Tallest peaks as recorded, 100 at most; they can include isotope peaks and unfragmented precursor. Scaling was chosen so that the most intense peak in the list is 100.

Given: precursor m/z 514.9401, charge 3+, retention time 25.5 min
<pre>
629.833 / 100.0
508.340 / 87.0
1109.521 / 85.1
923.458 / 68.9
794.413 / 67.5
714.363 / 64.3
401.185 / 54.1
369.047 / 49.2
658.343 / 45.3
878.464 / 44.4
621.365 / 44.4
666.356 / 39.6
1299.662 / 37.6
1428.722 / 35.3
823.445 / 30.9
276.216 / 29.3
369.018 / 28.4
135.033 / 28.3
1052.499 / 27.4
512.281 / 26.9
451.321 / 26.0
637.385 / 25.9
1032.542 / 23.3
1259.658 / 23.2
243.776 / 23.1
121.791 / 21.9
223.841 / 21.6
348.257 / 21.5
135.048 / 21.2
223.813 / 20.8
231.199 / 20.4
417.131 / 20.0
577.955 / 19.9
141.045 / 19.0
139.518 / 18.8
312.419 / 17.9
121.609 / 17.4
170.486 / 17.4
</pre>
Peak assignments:
451.321 y_1 +K[TMTpro]
508.340 y_2 +G
637.385 y_3 +E
621.365 z_3 +EGK[TMTpro]
794.413 c_4
923.458 c_5 +E
1052.499 c_6 +E
1109.521 c_7 +G
Peptide: [TMTpro]-VDEEEEGK[TMTpro] [fair, 80%]; else another sequence or form [speculative, 20%]

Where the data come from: Source species: Homo sapiens. Sample details: material: aortic valve leaflet; extract: guanidine HCl extract, glycopeptide enriched (HILIC-Z); multiplexed groups: control valve, noncalcified and calcified regions of diseased valve, pooled reference. The peptides result from digestion with trypsin. Which instrument and fragmentation? Orbitrap Ascend and EThcD.